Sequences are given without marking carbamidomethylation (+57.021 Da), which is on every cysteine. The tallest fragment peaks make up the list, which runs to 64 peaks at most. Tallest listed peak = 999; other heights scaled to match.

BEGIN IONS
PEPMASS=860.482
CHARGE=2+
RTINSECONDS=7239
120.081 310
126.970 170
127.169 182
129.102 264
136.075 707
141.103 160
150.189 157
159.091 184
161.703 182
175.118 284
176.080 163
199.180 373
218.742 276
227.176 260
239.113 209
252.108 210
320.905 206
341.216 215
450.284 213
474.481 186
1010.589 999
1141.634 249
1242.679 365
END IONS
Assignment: ILNHTMPVVAGLLGER
Certainty: probable, 90%
PTMs: none
Molecular formula: C76H130N22O21S
Theoretical neutral mass: 1718.9502 Da
Cleavages seen: 6 of 15
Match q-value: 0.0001
Neutral mass: 1718.949 Da
Residues the ladder does not order: P7-E15
Interpreted peaks:
y1	175.118
a2	199.180
b2	227.176
int. HT	239.113
int. NH	252.108
b3	341.216
y10	1010.589
y11	1141.634
y12	1242.679

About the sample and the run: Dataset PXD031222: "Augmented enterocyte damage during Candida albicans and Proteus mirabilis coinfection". Species in the dataset: Candida albicans and Proteus mirabilis HI4320. Sample conditions: strain: HI4320; medium: KBM cell culture medium; treatment: none (unconditioned medium); time: 5 h. The enzyme used for digestion was trypsin. The mass spectrometer used for acquisition was Q Exactive HF.